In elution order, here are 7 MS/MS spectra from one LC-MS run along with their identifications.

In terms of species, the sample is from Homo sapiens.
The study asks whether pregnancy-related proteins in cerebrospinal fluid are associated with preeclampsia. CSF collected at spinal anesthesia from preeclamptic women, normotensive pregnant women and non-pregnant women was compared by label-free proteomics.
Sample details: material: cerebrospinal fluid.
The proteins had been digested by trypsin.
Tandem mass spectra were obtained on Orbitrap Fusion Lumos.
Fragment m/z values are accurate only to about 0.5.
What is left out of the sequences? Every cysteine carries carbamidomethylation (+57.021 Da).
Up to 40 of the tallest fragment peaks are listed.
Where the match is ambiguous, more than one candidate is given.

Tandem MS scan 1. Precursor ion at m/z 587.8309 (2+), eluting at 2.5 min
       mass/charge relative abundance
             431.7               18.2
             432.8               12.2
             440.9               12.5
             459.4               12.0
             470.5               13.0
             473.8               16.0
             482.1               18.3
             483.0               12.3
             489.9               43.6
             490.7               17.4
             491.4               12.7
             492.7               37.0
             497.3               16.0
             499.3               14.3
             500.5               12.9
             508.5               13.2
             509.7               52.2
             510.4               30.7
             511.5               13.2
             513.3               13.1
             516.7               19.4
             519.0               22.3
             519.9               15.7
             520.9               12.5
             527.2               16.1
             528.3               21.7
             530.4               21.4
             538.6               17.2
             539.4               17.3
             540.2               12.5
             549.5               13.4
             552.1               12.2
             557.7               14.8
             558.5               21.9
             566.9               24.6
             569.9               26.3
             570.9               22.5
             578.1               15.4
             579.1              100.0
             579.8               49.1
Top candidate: RPPGGGRPQPR, probability 90%
Peak identities: 579.1 is precursor-H2O 2+; 509.7 is y10 2+; 497.3 is y4

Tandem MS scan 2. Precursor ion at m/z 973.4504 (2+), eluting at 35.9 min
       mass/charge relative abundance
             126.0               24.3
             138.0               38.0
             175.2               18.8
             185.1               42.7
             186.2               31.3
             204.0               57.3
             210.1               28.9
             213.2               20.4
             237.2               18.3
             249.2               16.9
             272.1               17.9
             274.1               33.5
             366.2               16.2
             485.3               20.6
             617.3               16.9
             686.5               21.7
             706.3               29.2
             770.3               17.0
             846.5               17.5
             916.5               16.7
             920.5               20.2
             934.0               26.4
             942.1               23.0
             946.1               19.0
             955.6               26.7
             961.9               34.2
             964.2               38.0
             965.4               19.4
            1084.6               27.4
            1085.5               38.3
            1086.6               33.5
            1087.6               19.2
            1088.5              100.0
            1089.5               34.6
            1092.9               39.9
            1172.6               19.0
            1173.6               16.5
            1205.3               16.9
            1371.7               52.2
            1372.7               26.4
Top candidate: SALESSPADPATLSEDEAR, probability 90%
Peak identities: 1088.5 is y10; 1371.7 is y13; 964.2 is precursor-H2O 2+; 1089.5 is y10 isotope; 706.3 is y6; 1372.7 is y13 isotope; 686.5 is y13 2+; 920.5 is y8; 175.2 is y1; 272.1 is b3

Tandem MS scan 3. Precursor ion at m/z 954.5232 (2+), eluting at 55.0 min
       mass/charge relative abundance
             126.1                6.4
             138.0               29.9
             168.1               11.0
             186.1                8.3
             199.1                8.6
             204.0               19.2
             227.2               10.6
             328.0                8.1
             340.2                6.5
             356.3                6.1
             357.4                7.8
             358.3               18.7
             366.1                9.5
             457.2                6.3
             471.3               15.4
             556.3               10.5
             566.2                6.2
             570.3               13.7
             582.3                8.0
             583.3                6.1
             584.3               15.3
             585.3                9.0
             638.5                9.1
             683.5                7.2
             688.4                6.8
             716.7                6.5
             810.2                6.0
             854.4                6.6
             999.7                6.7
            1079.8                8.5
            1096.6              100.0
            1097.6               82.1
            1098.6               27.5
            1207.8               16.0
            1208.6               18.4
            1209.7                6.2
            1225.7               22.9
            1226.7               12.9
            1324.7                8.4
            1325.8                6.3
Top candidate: LLEDLVQPPTITQQSPK with an M+1 precursor, probability 90%
Peak identities: 1096.6 is y10; 1097.6 is y10 isotope; 1207.8 is y11-NH3; 471.3 is b4; 584.3 is b5; 570.3 is y5-NH3; 227.2 is b2; 556.3 is a5; 199.1 is a2; 328.0 is a3; 683.5 is b6; 688.4 is y6; 999.7 is y9; 566.2 is b5-H2O; 356.3 is b3

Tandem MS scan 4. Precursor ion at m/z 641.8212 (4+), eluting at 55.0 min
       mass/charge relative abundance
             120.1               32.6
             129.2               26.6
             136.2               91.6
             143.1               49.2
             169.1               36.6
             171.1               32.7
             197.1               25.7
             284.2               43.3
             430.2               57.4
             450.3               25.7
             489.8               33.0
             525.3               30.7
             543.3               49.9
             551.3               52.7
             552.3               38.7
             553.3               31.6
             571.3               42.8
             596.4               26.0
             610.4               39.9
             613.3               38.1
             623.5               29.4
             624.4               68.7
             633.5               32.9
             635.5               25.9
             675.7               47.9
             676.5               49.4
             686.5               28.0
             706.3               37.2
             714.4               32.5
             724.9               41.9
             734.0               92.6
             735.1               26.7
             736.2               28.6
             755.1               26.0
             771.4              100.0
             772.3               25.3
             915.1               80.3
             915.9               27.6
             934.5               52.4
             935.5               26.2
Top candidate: GLLFPVCTPLPVEGELCHDPASR, probability 90%
Peak identities: 734.0 is y13 2+; 430.2 is y4; 143.1 is a2; 284.2 is b3; 571.3 is y10 2+; 489.8 is y13 3+; 171.1 is b2; 120.1 is F immonium; 635.5 is y11 2+

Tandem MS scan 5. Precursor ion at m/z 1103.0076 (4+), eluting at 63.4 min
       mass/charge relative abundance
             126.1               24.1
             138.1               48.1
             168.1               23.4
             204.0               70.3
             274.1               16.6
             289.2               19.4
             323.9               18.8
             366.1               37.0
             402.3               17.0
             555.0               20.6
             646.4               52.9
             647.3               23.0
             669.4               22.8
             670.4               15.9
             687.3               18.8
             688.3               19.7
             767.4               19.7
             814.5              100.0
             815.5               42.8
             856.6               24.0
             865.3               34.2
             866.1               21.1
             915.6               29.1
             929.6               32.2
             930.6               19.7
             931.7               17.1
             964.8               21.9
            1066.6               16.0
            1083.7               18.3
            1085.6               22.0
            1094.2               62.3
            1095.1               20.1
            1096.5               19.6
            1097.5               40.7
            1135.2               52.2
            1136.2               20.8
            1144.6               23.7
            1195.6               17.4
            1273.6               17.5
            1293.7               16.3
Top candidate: ASLSAQEPAQEELVAEEDQDPSELNPQTEESQDPAPFLNR, probability 90%
Peak identities: 814.5 is y7; 646.4 is y5; 1135.2 is y20 2+; 815.5 is y7 isotope; 865.3 is y15 2+; 929.6 is y8; 1144.6 is y10; 647.3 is y5 isotope; 669.4 is b7-H2O; 767.4 is b8-NH3; 930.6 is y8 isotope; 289.2 is y2; 323.9 is y5 2+; 687.3 is b7; 1273.6 is y11; 402.3 is y3

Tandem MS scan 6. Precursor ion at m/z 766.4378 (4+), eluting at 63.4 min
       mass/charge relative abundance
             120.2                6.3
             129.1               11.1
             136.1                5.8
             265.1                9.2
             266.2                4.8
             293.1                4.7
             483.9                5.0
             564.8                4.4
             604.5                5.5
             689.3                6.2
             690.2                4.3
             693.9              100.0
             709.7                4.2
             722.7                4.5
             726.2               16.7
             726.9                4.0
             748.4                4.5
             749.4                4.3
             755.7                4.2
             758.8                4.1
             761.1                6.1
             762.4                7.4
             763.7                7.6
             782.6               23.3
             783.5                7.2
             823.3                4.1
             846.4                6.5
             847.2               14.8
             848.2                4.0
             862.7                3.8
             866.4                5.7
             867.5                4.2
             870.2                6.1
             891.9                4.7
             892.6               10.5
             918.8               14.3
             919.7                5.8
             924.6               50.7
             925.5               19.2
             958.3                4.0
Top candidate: YEPPFRGLLANLKLGERPPALLGSQGLR, probability 90%
Peak identities: 924.6 is y26 3+; 782.6 is y15 2+; 726.2 is y14 2+; 265.1 is a2; 120.2 is F immonium; 293.1 is b2

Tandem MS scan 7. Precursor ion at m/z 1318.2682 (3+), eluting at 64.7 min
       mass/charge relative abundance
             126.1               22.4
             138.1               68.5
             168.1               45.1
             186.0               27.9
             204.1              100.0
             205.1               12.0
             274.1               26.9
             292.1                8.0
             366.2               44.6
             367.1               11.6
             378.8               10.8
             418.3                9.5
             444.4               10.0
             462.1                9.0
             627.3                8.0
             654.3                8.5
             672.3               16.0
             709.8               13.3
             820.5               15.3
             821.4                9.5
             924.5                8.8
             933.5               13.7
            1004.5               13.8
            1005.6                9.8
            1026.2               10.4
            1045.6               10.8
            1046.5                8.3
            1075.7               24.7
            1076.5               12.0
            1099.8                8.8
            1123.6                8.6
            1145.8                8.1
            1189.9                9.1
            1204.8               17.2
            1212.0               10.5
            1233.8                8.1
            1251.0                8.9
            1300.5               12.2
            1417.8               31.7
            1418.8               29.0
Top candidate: SGSETPLPETDLAHCFYSGTVNGDPSSAAALSLCEGVR, probability 90%
Peak identities: 204.1 is a3; 1417.8 is y14; 1418.8 is y14 isotope; 274.1 is y2; 1075.7 is y10; 672.3 is b7; 820.5 is y7; 1004.5 is y9; 933.5 is y8; 1076.5 is y10 isotope; 1005.6 is y9 isotope; 821.4 is y7 isotope; 462.1 is b5; 654.3 is b7-H2O; 1233.8 is y12